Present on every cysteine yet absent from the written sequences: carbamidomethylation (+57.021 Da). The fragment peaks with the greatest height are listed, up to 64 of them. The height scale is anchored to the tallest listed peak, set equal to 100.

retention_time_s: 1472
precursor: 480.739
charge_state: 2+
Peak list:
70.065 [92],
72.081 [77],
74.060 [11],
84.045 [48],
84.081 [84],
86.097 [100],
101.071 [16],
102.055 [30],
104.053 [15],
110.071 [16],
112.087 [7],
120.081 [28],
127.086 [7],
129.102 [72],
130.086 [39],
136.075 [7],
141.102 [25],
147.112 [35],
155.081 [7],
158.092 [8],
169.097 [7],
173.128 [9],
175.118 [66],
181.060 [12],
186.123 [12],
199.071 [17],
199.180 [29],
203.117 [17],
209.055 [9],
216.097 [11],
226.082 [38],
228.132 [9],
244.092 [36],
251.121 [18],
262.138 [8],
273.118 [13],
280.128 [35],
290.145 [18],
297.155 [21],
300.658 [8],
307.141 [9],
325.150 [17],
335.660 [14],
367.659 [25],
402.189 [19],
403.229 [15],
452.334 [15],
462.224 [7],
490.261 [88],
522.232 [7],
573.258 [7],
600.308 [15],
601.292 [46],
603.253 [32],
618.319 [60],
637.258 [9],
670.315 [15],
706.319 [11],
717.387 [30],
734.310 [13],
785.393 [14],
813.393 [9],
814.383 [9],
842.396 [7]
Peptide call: ENVQSIDR (near certain, 99%)
Modified residues: none
Chemical formula: C38H65N13O16
Intensity explained: 47%
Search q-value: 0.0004
Source protein: TROVE2 (MEDL_36959, A0A8S3ST50)
Location: 64-71
Order not fixed by the main ion series: E1-N2
Interpreted peaks: immonium L/I 86.10, y4 490.26, immonium V 72.08, y1 175.12, y5 618.32, immonium E-H2O 84.05, y5-NH3 601.29, b2-H2O 226.08, b2 244.09, y6 717.39, a1 102.06, y2 290.15, b3-H2O 325.15, immonium Q 101.07, y3 403.23, y5-H2O 600.31, y2-NH3 273.12, a2 216.10, internal VQ 228.13, y1-NH3 158.09, y5-H2O²⁺ 300.66, immonium R-NH3 112.09

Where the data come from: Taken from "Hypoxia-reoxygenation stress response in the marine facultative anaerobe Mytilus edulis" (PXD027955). Material from Mytilus edulis was analysed. Protease: trypsin. What were the spectra measured on? Q Exactive.